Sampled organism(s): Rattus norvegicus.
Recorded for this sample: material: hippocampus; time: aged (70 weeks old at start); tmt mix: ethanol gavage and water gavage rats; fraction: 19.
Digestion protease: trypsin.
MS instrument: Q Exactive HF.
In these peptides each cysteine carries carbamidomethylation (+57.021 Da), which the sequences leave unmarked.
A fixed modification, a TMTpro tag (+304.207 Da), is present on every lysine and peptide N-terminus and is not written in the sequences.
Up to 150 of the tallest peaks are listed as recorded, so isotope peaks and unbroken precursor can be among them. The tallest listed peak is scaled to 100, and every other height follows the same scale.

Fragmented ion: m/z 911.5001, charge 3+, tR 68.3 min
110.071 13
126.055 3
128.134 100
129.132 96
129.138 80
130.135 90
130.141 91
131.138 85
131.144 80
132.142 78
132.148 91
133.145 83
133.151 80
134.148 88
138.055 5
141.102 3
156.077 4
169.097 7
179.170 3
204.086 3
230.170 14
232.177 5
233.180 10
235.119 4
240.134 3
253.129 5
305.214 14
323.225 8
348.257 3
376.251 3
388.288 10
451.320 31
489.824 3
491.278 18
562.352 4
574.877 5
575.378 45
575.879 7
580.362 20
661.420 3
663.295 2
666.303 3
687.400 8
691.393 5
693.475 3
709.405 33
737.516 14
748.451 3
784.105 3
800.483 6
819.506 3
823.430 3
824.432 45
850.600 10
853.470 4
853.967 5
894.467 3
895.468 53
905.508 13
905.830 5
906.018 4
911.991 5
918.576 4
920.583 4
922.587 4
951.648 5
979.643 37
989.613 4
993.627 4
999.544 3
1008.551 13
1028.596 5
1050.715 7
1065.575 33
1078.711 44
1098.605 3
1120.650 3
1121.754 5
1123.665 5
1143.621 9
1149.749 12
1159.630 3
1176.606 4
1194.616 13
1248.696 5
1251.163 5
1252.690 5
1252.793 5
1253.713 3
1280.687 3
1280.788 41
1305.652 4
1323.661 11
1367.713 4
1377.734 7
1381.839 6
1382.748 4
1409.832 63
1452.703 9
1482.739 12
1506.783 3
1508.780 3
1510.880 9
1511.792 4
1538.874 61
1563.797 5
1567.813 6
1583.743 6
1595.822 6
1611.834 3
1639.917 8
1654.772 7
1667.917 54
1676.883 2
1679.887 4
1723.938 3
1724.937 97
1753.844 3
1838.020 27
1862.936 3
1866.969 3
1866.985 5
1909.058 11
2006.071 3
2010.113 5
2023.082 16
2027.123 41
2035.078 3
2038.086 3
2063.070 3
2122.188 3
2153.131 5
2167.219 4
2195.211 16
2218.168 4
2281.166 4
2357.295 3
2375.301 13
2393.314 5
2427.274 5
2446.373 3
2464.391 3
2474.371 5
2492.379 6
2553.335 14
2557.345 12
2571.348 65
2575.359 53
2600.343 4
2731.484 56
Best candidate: KLEVAMEEEGLADEEK [firm, 99%]
Modifications: only the fixed ones; Molecular formula: C100[13C]21H201N21[15N]6O40S; Monoisotopic mass: 2731.4771 Da; Precursor mass error: +0.5 ppm; Backbone bonds with an ion: 15 of 15; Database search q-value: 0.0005; Protein's organism: Rattus norvegicus
Peak identities: 128.134 is tag reporter, 129.132 is tag reporter, 129.138 is tag reporter, 130.135 is tag reporter, 130.141 is tag reporter, 131.138 is tag reporter, 131.144 is tag reporter, 132.142 is tag reporter, 132.148 is tag reporter, 133.145 is tag reporter, 133.151 is tag reporter, 134.148 is tag reporter, 305.214 is intact tag, 451.320 is y1, 562.352 is y2-H2O, 575.378 is b5++, 575.879 is b5++ iso1, 580.362 is y2, 691.393 is y3-H2O, 709.405 is y3, 737.516 is b1, 824.432 is y4, 850.600 is b2, 853.967 is b10-H2O++, 895.468 is y5, 905.830 is prec-NH3+++, 951.648 is a3, 979.643 is b3, 1008.551 is y6, 1050.715 is a4, 1065.575 is y7, 1078.711 is b4, 1121.754 is a5, 1149.749 is b5, 1176.606 is y8-H2O, 1194.616 is y8, 1252.793 is a6, 1280.788 is b6, 1305.652 is y9-H2O, 1323.661 is y9, 1381.839 is a7, 1409.832 is b7, 1452.703 is y10, 1510.880 is a8, 1538.874 is b8, 1583.743 is y11, 1639.917 is a9, 1654.772 is y12, 1667.917 is b9, 1724.937 is b10, 1753.844 is y13, 1838.020 is b11, 1909.058 is b12, 2006.071 is b13-H2O, 2153.131 is b14